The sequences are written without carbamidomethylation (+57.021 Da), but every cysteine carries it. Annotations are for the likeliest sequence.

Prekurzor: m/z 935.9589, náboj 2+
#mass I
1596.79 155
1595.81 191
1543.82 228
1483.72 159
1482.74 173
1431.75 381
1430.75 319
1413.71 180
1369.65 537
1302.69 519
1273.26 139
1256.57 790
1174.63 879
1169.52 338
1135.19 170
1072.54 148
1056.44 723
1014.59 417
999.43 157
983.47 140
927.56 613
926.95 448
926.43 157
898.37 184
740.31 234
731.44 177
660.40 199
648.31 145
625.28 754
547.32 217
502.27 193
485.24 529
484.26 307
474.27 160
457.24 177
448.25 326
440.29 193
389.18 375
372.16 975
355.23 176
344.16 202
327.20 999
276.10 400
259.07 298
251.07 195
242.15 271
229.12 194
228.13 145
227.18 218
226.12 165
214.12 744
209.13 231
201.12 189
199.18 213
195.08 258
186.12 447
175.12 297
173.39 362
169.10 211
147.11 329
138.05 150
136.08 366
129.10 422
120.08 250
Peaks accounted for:
y1: 147.11
y5: 625.28
y6: 740.31
y8: 898.37
y9: 999.43
y10: 1056.44
y11: 1169.52
y12: 1256.57
y13: 1369.65
y14: 1482.74
y15: 1595.81
b2: 276.10
b3: 389.18
b4: 502.27
y1-18: 129.10
b2-17: 259.07
b3-17: 372.16
b4-18: 484.26
b4-17: 485.24
a4: 474.27
parent-18(2+): 926.95
imm(F): 120.08
Best hit: QM[Oxidation]LLLSLGTGTN[Deamidated]SEFDK (very strong)
Modified residues: oxidation on M2 and deamidation on N12
Chemical formula: C80H131N19O30S
Monoisotopic mass: 1869.9030 Da
Error: +0.1 ppm
Matched intensity: 42%
Bond coverage: 11 of 16
Precursor neutral mass: 1869.903 Da
Residues the ladder does not order: Q1-M2, G10-T11, S13-D16

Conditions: Recorded for this sample: organism: human gut microbiota; material: fecal microbes (stool). Peptides were generated by digestion with trypsin. Acquisition details: instrument Orbitrap Fusion, fragmentation HCD.